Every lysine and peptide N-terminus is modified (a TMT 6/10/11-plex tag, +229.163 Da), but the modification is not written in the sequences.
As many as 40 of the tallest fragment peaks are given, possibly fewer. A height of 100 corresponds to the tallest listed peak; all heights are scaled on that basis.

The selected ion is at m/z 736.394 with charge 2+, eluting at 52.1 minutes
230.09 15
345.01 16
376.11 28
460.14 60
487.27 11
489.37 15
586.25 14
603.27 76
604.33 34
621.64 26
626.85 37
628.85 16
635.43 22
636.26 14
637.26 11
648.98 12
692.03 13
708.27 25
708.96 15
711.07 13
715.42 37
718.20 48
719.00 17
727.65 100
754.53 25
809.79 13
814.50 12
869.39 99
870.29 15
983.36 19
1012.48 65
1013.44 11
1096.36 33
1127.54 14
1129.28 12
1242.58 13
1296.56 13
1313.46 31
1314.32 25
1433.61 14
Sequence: DDFFDNIK, probability 99%
Monoisotopic mass: 1470.7760 Da
Bonds covered: 6 of 7
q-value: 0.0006
From protein: snRNA-activating protein complex subunit 1 (SNAPC1, Q16533)
Position in protein: 210-217
Protein's organism: Homo sapiens
Peak identities: {"y1": 376.11, "y2": 489.37, "y3": 603.27, "y4": 718.20, "y6": 1012.48, "y7": 1127.54, "b1": 345.01, "b2": 460.14, "b4": 754.53, "b5": 869.39, "b6": 983.36, "b7": 1096.36, "y3-NH3": 586.25, "precursor-H2O++": 727.65, "y3 13C": 604.33, "b5 13C": 870.29, "y6 13C": 1013.44}

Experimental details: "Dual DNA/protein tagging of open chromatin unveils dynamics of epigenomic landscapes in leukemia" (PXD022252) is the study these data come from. The sample material stems from Homo sapiens. Sample conditions: material: nuclear lysate; extract: streptavidin enrichment of biotin-tagged chromatin proteins. Protease for the digest: trypsin. Acquisition: CID on LTQ Orbitrap. Fragment m/z values are accurate only to about 0.5.